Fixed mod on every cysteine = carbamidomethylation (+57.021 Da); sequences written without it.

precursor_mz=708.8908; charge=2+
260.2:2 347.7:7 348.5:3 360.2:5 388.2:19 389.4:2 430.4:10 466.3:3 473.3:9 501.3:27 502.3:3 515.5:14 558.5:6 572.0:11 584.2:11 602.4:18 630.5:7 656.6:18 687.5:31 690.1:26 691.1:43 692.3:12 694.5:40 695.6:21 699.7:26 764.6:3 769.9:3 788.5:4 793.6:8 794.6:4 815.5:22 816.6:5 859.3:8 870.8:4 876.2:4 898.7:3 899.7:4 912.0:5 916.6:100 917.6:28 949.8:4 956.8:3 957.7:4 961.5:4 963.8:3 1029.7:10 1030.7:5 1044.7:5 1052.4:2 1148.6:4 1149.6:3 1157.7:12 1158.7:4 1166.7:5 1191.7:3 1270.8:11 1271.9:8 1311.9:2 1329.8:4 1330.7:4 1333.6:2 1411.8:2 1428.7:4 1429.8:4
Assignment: (pyro)-QYIITQEQGLLK
Estimated confidence: 0.99
Modified residues: cyclisation to pyroglutamate on the N-terminus; Formula: C65H105N15O20; Calculated mass: 1415.7660 Da; Error: +0.7 ppm; Backbone bonds with an ion: 10 of 11; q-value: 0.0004; Measured neutral mass: 1415.767 Da; Residues whose order the peaks leave open: Q1-Y2
Marked peaks: {"y2": 260.2, "y4": 430.4, "y5": 558.5, "y6": 687.5, "y7": 815.5, "y8": 916.6, "y9": 1029.7, "y9++": 515.5, "y10++": 572.0, "b3": 388.2, "b4": 501.3, "b5": 602.4, "b9": 1044.7, "b10": 1157.7, "b11": 1270.8, "y8-H2O": 898.7, "a3": 360.2, "a4": 473.3, "precursor-H2O++": 699.7, "b3 iso1": 389.4, "b4 iso1": 502.3, "y7 iso1": 816.6, "y8 iso1": 917.6, "y9 iso1": 1030.7, "b10 iso1": 1158.7, "b11 iso1": 1271.9}

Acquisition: The sample comes from Populus tremula x Populus alba. Sample conditions: strain: INRA 717-1B4; material: leaf; extract: chitin bead affinity pull-down, SDS-PAGE gel slice in-gel tryptic digest. Protein cleavage by trypsin. What were the spectra measured on? LTQ Orbitrap Velos. Fragment masses are of low resolution, good to about 0.5 m/z.